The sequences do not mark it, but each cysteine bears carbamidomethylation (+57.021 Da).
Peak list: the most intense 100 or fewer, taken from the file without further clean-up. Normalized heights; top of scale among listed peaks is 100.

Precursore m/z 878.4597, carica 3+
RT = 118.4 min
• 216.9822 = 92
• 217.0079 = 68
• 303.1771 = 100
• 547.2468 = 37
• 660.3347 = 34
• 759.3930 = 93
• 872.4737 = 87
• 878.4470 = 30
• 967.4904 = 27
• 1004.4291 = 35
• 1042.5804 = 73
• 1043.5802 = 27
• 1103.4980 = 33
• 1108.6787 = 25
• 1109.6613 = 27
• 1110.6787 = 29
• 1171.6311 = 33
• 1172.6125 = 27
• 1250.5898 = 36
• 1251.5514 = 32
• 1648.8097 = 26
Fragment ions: [(303.1771, "y2"), (547.2468, "y4"), (660.3347, "y5"), (759.3930, "y6"), (872.4737, "y7"), (1004.4291, "b8"), (1042.5804, "y9"), (1043.5802, "y9 iso1"), (1103.4980, "b9"), (1171.6311, "y10"), (1250.5898, "b10"), (1648.8097, "b14")]
Assignment: SYRQEPQDVFIVEGILVLEDQR (0.99)
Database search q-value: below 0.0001
From protein: Uridine kinase (udk, Q8DTG1)

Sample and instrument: Organism(s): Streptococcus mutans serotype C. Recorded for this sample: material: cytoplasmic membrane; medium: Terleckyj defined medium; genotype: srtA deletion. The sample was digested using trypsin. The measurements were made on Q Exactive HF.